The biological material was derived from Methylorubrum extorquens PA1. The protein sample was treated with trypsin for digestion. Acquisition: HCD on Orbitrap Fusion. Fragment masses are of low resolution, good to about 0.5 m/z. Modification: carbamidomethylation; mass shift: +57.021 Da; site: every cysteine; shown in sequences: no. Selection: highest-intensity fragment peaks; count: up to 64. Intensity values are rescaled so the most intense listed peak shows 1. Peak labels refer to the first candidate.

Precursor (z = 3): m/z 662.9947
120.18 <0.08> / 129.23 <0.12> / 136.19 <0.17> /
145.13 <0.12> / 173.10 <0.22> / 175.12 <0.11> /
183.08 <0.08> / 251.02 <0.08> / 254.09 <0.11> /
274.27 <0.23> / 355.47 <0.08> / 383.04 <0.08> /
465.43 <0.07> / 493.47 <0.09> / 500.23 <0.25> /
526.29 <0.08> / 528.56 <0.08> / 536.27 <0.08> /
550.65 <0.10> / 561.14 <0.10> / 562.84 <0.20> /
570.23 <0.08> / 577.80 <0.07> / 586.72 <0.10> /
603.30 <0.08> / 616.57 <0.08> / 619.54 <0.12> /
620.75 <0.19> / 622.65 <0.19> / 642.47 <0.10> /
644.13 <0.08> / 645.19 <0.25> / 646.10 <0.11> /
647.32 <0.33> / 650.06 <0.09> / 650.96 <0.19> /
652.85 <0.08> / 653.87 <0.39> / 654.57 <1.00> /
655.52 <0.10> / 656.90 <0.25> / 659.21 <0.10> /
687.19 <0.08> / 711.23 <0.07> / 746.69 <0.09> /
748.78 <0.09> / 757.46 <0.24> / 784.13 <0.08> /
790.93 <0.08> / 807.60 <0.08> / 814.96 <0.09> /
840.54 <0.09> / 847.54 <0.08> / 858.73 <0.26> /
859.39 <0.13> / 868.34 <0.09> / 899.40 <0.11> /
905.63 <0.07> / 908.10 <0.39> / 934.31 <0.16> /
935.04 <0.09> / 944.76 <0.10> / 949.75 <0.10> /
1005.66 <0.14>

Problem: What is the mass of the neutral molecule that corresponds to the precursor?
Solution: 1985.962 Da; that is (m/z − 1.00728) times 3.

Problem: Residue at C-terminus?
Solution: The residue is arginine (R).

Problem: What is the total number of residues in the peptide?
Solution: 18 residues.

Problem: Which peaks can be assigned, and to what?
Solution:
mz,ion
908.10,y16++
647.32,y5+
858.73,y15++
500.23,y4+
757.46,y13++
274.27,y2+
173.10,b2+
1005.66,y9+
145.13,a2+
175.12,y1+
814.96,y14++
847.54,y7+
120.18,immonium F

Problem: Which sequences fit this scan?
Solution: ATVSDWANHASTVFPEVR, near certain

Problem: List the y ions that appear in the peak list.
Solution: y1, y2, y4, y5, y7, y9, y13, y14, y15 and y16.

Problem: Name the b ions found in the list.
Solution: b2.

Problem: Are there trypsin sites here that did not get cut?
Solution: There are none.